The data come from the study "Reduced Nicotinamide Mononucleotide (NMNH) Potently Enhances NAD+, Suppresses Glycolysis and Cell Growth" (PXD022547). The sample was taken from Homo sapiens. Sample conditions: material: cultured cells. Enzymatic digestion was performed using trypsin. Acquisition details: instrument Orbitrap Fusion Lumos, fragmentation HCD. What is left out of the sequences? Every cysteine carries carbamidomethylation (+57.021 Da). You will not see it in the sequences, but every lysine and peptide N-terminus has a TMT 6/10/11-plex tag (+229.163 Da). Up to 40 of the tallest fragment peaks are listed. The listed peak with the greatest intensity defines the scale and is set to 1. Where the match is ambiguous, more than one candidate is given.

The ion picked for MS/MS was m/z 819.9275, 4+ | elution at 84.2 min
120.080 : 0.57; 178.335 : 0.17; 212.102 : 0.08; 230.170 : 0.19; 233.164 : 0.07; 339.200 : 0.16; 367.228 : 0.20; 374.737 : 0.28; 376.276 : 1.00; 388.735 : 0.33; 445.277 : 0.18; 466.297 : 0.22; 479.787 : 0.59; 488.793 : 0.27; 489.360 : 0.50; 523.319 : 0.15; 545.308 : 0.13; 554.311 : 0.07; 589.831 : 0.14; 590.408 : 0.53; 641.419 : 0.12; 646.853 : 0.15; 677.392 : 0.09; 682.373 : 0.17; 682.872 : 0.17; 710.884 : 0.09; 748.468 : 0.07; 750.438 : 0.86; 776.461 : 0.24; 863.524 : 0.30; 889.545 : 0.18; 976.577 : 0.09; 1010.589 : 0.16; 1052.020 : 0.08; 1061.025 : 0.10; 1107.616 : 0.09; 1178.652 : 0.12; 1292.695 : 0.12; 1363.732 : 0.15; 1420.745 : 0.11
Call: HVGPGVLSMANAGPNTN(deam)GSQFFICTIK
Posterior probability: 75%
Runners-up: HVGPGVLSMANAGPN(deam)TNGSQFFICTIK (15%)
Source protein: Peptidyl-prolyl cis-trans isomerase F, mitochondrial (PPIF, P30405) | Location: 134-160 | Measured neutral mass: 3275.681 Da
Identified fragments (best match):
120.080 : 0.57 (imm(F)); 178.335 : 0.17 (unassigned); 212.102 : 0.08 (internal-PN); 230.170 : 0.19 (tag ion); 233.164 : 0.07 (unassigned); 339.200 : 0.16 (b5 2+); 367.228 : 0.20 (b1); 374.737 : 0.28 (unassigned); 376.276 : 1.00 (y1); 388.735 : 0.33 (b6 2+); 445.277 : 0.18 (b7 2+); 466.297 : 0.22 (b2); 479.787 : 0.59 (b8-H2O 2+); 488.793 : 0.27 (b8 2+); 489.360 : 0.50 (y2); 523.319 : 0.15 (b3); 545.308 : 0.13 (b9-H2O 2+); 554.311 : 0.07 (b9 2+); 589.831 : 0.14 (b10 2+); 590.408 : 0.53 (y3); 641.419 : 0.12 (unassigned); 646.853 : 0.15 (b11 2+); 677.392 : 0.09 (b5); 682.373 : 0.17 (b12 2+); 682.872 : 0.17 (b12 2+ iso1); 710.884 : 0.09 (b13 2+); 748.468 : 0.07 (a6); 750.438 : 0.86 (y4); 776.461 : 0.24 (b6); 863.524 : 0.30 (y5); 889.545 : 0.18 (b7); 976.577 : 0.09 (b8); 1010.589 : 0.16 (y6); 1052.020 : 0.08 (b20-NH3 2+); 1061.025 : 0.10 (unassigned); 1107.616 : 0.09 (b9); 1178.652 : 0.12 (b10); 1292.695 : 0.12 (b11); 1363.732 : 0.15 (b12); 1420.745 : 0.11 (b13)